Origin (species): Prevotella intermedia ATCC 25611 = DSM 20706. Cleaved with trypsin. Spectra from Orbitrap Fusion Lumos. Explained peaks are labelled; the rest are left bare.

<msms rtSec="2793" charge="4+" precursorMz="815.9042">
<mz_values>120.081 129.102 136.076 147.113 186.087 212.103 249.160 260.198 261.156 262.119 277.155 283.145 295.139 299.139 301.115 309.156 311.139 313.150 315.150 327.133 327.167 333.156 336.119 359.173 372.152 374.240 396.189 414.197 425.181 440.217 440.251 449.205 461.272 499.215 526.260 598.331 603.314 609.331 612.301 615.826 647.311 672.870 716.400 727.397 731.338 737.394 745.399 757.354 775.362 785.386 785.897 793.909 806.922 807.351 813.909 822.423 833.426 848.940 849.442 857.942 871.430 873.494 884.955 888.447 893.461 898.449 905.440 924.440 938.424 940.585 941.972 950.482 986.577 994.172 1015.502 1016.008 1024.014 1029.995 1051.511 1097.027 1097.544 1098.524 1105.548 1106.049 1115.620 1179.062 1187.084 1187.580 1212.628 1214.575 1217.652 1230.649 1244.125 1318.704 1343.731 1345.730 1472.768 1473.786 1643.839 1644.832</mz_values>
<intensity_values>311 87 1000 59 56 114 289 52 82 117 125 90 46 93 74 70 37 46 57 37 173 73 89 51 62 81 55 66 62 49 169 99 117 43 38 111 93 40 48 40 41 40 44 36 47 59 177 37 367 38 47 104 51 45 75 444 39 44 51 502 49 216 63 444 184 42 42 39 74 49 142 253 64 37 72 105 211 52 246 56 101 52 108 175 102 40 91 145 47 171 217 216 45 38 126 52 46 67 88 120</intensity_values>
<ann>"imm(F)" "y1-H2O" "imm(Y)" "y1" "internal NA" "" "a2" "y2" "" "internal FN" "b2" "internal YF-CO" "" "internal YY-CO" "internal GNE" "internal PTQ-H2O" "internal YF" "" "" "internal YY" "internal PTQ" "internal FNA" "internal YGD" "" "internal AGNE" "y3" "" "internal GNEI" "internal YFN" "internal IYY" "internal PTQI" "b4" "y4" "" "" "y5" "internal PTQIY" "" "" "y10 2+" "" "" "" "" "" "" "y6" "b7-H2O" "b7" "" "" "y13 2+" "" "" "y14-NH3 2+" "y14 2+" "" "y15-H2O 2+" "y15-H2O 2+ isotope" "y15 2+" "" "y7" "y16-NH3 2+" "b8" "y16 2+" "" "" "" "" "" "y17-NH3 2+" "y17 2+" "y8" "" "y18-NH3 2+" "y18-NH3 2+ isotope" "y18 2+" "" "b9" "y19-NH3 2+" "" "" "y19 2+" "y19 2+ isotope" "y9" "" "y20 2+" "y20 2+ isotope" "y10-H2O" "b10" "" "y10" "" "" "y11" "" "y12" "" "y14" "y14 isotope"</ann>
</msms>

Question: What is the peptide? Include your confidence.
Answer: IYGDPTQIYYFNAAGNEIDEIKFHSNLK
How sure: firm, 99%